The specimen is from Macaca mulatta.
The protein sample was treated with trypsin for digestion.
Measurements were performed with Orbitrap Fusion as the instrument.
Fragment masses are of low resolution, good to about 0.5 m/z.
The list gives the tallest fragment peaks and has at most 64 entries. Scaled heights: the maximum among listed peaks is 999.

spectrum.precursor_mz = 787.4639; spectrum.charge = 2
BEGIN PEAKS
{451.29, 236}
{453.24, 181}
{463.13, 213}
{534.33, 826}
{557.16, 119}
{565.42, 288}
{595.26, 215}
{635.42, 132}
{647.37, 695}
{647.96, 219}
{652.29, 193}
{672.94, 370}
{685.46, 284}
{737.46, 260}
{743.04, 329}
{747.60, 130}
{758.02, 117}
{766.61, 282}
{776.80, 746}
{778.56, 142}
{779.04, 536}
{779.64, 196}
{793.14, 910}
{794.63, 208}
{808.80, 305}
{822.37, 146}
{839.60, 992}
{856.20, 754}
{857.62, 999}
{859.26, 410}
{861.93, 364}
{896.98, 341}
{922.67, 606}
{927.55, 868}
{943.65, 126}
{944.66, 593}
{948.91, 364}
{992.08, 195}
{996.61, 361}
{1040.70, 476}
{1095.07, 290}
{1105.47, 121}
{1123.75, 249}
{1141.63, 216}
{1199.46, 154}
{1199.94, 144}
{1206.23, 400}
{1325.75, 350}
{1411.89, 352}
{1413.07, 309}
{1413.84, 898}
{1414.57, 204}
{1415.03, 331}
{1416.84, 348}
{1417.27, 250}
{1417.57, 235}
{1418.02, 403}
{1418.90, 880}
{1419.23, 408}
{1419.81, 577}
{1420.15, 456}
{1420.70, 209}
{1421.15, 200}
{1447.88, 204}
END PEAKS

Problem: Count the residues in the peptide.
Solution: The peptide is 9 residues long.

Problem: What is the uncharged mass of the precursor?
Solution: Using (m/z − 1.00728) × 2, the mass is 1572.913 Da.

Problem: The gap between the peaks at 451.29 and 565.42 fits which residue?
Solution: The distance between the peaks is 114.13, which fits the residue mass of asparagine (N), 114.04.

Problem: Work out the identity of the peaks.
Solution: 451.29 -> y1 +K(+304.21); 565.42 -> y2 +N; 652.29 -> y3 +S; 927.55 -> y5 +FQ; 1040.70 -> y6 +L; 463.13 -> b2 +(+304.21)-AS; 534.33 -> b3 +A; 647.37 -> b4 +L; 794.63 -> b5 +F; 922.67 -> b6 +Q; 1123.75 -> b8 +SN; 635.42 -> y3-NH3; 778.56 -> prec-H2O^2

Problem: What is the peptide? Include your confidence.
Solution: (+304.21)-ASALFQSNK(+304.21) (secure)

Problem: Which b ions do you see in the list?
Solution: b2, b3, b4, b5, b6 and b8.